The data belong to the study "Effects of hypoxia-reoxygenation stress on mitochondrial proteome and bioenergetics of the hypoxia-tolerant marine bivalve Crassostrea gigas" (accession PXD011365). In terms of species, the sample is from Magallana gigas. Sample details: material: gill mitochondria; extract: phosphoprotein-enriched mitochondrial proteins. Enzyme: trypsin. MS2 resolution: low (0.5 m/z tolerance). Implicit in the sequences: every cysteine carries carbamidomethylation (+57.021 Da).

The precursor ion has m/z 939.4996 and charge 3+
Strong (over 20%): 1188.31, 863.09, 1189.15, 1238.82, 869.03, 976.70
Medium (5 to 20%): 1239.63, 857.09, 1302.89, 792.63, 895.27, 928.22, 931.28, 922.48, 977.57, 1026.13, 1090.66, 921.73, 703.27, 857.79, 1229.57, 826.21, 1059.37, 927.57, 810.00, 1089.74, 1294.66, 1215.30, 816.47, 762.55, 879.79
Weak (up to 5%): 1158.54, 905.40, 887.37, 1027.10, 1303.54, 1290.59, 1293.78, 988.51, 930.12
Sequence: LVQTPVQVYGLSGSYASALYSAASKQK
Reliability: 90%
Molecular formula: C127H202N32O40; Theoretical neutral mass: 2815.4756 Da; Error: +0.5 ppm; Cleavages seen: 7 of 26; Protein: Oligomycin sensitivity conferral protein (A0A8W8J504); Residues: 22-48; Precursor neutral mass: 2815.477 Da; Order not shown by the fragments: L1-V2, P5-Q7, G10-L11, S12-K27
Annotated peaks: 1188.31 y23^2 | 1238.82 y24^2 | 869.03 y25^3 | 976.70 y19^2 | 1302.89 y25^2 | 792.63 y23^3 | 895.27 y18^2 | 1026.13 y20^2 | 810.00 y16^2